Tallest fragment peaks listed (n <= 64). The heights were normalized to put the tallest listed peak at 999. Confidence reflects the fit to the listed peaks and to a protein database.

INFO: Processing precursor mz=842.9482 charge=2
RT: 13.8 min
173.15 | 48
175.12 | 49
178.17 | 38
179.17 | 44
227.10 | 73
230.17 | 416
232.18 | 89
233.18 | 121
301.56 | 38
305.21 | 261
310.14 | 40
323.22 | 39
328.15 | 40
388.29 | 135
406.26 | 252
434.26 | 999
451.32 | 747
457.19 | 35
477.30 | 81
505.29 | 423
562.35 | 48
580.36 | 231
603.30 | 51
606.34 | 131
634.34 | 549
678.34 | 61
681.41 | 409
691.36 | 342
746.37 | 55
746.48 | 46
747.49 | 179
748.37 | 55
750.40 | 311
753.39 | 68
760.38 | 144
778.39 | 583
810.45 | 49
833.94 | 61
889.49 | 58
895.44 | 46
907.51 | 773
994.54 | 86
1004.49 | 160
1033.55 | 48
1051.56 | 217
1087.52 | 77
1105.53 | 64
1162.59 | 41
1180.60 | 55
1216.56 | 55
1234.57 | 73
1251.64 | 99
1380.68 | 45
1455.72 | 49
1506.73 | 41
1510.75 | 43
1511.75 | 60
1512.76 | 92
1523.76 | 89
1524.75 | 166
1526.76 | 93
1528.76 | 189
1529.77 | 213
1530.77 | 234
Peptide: (+304.21)-EAEGSPETEK(+304.21)
How sure: 0.99
Lower-ranked matches: nothing close
Chemical formula: C59[13C]14H119N13[15N]4O27
Precursor mass error: +0.4 ppm
Measured neutral mass: 1683.882 Da
Residues the ladder does not order: none
Labelled peaks:
y1 +K(+304.21): 451.32
y2 +E: 580.36
y3 +T: 681.41
y4 +E: 810.45
y5 +P: 907.51
y6 +S: 994.54
y7 +G: 1051.56
y8 +E: 1180.60
y9 +A: 1251.64
b1 +(+304.21)-E: 434.26
b2 +A: 505.29
b3 +E: 634.34
b4 +G: 691.36
b5 +S: 778.39
b7 +PE: 1004.49
b8 +T: 1105.53
b9 +E: 1234.57
y2-H2O: 562.35
y5-H2O: 889.49
y7-H2O: 1033.55
y8-H2O: 1162.59
b5-H2O: 760.38
b8-H2O: 1087.52
b9-H2O: 1216.56
a1: 406.26
a2: 477.30
a3: 606.34
a5: 750.40
prec-H2O++: 833.94
int. PE: 227.10
int. PET-H2O: 310.14
int. PET: 328.15
int. PETE: 457.19
whole tag: 305.21

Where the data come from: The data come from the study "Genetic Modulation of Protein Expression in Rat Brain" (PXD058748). The sample was prepared from Rattus norvegicus. Digest: trypsin. Recorded with HCD fragmentation (instrument: Orbitrap Fusion).